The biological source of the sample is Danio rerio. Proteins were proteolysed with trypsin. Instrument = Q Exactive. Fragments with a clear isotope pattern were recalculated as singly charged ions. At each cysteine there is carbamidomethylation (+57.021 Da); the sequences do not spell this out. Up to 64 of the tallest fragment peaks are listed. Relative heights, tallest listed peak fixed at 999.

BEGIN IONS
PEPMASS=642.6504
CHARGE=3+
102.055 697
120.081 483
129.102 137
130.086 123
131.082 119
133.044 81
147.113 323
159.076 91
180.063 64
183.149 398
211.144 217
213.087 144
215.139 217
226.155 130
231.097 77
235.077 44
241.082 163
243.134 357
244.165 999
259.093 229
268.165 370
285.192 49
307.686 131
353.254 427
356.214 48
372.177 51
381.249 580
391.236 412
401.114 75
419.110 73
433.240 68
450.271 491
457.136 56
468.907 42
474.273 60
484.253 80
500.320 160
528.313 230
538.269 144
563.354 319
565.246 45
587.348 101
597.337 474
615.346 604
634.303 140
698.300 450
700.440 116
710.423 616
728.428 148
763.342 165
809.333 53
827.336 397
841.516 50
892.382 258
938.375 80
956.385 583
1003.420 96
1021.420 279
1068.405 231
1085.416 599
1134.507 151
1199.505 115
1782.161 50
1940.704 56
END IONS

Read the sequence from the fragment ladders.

The precursor at m/z 642.6504 with charge 3+ has a neutral mass of 1924.929 Da.

The y series goes from the C-terminus, and its starting value is water plus a proton (19.018):
y1 147.113: +128.095 = K
y2 244.165: +97.052 = P
y3 391.236: +147.071 = F
y4 538.269: +147.033 = M(+15.99)
y5 698.300: +160.031 = C(+57.02)
y6 827.336: +129.036 = E
y7 956.385: +129.049 = E
y8 1085.416: +129.031 = E
Last y ion to whole peptide (MH+): 840.52 = a gap, not read here

With a proton (1.007) as the starting point, the b ladder from the N-terminus reads:
b2 211.144: +210.137 = a mass that would fit L/I + P
b3 268.165: +57.021 = G
b4 381.249: +113.084 = L/I
b5 528.313: +147.064 = F
b6 615.346: +87.033 = S
b7 728.428: +113.082 = L/I
b8 841.516: +113.088 = L/I

Result: <210.137>GLFSLLEEECM[Oxidation]FPK, incomplete where a mass is shown. Leu and Ile weigh the same, so both are written L.

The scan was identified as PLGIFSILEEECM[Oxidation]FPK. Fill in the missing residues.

PL accounts for the 210.137 gap (calc. 210.137).
The whole peptide comes to 1924.931 Da, against 1924.929 measured.

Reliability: confident
Peak annotations: Imm-E (102.055) | Imm-F (120.081) | y1-H2O (129.102) | y1-NH3 (130.086) | Imm-C(cam) (133.044) | y1 (147.113) | a2 (183.149) | b2 (211.144) | LE-CO internal (215.139) | y2-H2O (226.155) | EE-CO internal (231.097) | EE-H2O internal (241.082) | LE internal (243.134) | y2 (244.165) | EE internal (259.093) | b3 (268.165) | a4 (353.254) | ILE internal (356.214) | LEE internal (372.177) | b4 (381.249) | y3 (391.236) | y4-CH4SO (474.273) | a5 (500.320) | b5 (528.313) | y4 (538.269) | b6-H2O (597.337) | b6 (615.346) | y5-CH4SO (634.303) | y5 (698.300) | a7 (700.440) | b7-H2O (710.423) | b7 (728.428) | y6-CH4SO (763.342) | y6-H2O (809.333) | y6 (827.336) | b8 (841.516) | y7-CH4SO (892.382) | y7-H2O (938.375) | y7 (956.385) | y8-NH3 (1068.405) | y8 (1085.416) | y9-CH4SO (1134.507)